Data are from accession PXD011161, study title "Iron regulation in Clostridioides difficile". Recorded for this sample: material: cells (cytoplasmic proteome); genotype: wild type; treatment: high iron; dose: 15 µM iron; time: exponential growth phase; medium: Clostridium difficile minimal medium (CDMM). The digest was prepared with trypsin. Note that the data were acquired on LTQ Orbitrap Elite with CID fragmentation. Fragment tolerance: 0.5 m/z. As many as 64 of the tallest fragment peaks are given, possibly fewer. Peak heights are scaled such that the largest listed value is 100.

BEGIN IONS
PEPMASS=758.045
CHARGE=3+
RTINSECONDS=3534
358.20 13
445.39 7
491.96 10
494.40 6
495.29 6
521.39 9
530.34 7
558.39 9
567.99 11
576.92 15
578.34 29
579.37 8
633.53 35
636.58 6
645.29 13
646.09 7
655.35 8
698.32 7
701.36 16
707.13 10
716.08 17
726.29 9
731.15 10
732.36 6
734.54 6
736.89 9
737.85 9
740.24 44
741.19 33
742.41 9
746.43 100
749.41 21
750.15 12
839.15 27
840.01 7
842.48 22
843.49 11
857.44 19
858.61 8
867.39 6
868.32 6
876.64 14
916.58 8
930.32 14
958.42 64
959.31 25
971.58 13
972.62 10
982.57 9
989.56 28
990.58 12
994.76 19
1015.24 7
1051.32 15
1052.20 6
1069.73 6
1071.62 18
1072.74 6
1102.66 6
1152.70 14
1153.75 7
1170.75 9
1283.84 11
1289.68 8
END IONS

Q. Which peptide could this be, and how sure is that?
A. IPVLGGETNTSTIM[Oxidation]TYGYNPK (confident)

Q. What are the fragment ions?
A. y3 at 358.20, b10++ at 491.96, y4 at 521.39, b12-H2O++ at 576.92, y5 at 578.34, y5 M+1 at 579.37, b13-H2O++ at 633.53, b14-H2O++ at 707.13, b14++ at 716.08, b8-H2O at 749.41, b16-H2O++ at 839.15, y7 at 842.48, y7 M+1 at 843.49, b17-H2O++ at 867.39, b17++ at 876.64, y17-H2O++ at 916.58, b18++ at 958.42, b10 at 982.57, y8 at 989.56, y8 M+1 at 990.58, b19++ at 1015.24, b11 at 1069.73, y9 at 1102.66, b12 at 1170.75, b13 at 1283.84

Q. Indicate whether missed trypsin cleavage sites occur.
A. It has none.

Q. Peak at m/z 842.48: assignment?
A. m/z 842.48 is assigned as y7, that is, the last 7 residues (TYGYNPK), charge 1+.

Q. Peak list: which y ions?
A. y3, y4, y5, y7, y8 and y9.

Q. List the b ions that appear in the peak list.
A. b10, b11, b12, b13, b14, b17, b18 and b19.